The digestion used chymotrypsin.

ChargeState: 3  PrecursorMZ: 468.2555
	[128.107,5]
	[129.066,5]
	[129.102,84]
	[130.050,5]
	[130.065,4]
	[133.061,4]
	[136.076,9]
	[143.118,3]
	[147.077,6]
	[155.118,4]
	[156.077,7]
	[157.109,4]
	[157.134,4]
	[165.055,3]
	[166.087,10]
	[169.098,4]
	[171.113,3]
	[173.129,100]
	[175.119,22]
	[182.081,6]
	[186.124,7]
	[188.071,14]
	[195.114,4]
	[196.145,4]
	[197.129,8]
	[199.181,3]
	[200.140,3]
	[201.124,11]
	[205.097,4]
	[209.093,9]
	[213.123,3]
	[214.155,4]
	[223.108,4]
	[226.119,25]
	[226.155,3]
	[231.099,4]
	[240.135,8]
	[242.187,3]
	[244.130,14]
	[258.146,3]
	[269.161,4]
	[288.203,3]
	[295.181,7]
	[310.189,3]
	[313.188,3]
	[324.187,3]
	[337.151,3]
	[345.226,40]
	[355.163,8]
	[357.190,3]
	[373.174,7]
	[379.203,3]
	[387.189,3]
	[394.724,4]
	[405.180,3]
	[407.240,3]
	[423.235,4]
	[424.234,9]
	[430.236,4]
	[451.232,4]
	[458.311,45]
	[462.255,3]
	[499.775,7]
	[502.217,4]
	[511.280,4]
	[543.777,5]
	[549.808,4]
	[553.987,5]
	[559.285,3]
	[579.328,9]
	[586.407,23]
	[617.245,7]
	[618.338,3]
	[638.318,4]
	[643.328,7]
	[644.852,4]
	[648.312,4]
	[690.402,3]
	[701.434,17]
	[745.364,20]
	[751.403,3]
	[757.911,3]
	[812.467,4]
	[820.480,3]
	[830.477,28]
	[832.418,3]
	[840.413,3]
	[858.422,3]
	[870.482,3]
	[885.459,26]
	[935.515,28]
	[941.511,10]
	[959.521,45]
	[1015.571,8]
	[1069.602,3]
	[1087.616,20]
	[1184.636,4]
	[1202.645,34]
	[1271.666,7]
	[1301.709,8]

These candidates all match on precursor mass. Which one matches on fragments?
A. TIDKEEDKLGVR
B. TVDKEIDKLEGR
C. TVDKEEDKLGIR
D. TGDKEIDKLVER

Answer: C (TVDKEEDKLGIR).

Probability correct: 99%
Peak annotations: 143.118 (internal LG-CO), 157.109 (y1-H2O), 171.113 (internal LG), 173.129 (a2), 175.119 (y1), 201.124 (b2), 240.135 (internal KE-H2O), 242.187 (internal KL), 244.130 (internal DK), 258.146 (internal KE), 288.203 (y2), 345.226 (y3), 355.163 (internal DKE-H2O), 373.174 (internal DKE), 387.189 (internal KEE), 458.311 (y4), 462.255 (precursor-H2O^3), 502.217 (internal DKEE), 586.407 (y5), 701.434 (y6), 812.467 (y7-H2O), 830.477 (y7), 941.511 (y8-H2O), 959.521 (y8), 1069.602 (y9-H2O), 1087.616 (y9), 1184.636 (y10-H2O), 1202.645 (y10), 1301.709 (y11)